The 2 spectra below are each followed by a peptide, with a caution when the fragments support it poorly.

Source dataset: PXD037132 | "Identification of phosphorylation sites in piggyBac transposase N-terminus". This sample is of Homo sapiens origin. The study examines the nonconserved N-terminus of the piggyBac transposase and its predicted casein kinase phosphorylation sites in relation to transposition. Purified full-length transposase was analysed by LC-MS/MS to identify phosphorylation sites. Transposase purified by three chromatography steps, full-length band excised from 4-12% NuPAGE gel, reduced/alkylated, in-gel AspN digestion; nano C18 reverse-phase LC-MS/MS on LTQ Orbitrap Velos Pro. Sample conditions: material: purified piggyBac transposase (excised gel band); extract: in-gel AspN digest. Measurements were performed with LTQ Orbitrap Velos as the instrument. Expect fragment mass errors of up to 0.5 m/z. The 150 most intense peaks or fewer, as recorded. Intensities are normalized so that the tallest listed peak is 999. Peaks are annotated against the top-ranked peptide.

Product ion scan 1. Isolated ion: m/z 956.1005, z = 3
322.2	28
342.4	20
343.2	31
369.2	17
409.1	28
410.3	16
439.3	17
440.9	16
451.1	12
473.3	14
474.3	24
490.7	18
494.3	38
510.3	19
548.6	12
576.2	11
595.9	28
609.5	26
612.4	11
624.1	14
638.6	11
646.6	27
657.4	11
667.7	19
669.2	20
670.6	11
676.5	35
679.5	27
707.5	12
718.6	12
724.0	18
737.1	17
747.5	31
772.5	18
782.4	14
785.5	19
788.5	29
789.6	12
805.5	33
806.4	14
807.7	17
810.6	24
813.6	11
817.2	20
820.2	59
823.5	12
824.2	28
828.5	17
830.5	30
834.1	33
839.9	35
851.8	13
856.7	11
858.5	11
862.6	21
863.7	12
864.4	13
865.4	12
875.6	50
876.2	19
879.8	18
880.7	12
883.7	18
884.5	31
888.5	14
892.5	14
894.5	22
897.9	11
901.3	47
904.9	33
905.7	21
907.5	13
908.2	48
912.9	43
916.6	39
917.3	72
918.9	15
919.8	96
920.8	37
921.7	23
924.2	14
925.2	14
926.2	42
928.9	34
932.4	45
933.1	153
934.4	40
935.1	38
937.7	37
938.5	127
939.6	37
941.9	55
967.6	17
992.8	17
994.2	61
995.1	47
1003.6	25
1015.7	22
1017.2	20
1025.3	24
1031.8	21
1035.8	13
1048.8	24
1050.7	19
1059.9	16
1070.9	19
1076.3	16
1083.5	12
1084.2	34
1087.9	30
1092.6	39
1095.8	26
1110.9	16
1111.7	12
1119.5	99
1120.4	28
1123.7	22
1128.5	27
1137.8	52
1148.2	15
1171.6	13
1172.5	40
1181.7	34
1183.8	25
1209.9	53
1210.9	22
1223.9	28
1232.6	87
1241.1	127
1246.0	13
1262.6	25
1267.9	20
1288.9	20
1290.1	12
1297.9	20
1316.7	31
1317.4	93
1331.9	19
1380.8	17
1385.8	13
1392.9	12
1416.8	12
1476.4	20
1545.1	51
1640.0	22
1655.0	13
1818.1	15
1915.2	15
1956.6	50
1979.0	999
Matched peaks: none made
Candidates: unknown
Neutral mass: 2865.280 Da

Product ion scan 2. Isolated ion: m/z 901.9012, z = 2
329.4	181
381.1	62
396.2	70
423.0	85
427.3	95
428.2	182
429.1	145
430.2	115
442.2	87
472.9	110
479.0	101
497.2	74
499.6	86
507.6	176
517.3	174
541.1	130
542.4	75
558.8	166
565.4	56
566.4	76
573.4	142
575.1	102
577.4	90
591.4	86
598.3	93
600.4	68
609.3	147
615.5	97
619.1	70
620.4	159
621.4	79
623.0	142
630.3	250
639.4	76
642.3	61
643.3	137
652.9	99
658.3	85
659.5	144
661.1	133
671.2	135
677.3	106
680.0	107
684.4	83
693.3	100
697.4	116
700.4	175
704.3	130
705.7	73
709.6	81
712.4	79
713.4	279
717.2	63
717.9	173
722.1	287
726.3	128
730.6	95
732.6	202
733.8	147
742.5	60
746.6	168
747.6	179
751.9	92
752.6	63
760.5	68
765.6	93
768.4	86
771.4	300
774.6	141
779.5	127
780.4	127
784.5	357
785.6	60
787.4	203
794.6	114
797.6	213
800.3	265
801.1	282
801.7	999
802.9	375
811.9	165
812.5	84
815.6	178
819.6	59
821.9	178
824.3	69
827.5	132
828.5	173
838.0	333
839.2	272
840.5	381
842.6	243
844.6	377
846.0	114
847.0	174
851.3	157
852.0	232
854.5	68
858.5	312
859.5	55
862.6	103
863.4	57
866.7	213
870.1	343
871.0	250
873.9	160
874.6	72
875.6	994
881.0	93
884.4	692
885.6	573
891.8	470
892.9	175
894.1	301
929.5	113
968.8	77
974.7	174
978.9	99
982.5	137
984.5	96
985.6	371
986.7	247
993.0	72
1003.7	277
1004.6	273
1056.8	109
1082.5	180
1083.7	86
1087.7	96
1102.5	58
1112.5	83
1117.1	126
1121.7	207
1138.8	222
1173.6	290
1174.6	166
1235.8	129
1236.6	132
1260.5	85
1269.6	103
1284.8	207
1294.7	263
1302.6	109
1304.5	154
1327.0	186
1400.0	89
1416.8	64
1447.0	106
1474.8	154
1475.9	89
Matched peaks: y2 +M[+15.9949]Y = 329.4, y3 +V = 428.2, y8 = 985.6, y10 +ST = 1173.6, y11 +E = 1302.6, y12 +N = 1416.8, y15 2+ +ASI = 844.6, b6 = 630.3, b9 +STG = 875.6, b10 +K = 1003.7, b14 = 1474.8, b7-NH3 = 700.4, b9-NH3 = 858.5, b9-NH3 isotope = 859.5, y8 isotope = 986.7, y10 isotope = 1174.6, b14 isotope = 1475.9
Candidates: {"DASINESTGKPQM[+15.9949]VM[+15.9949]Y": "very strong"}
Neutral mass: 1801.788 Da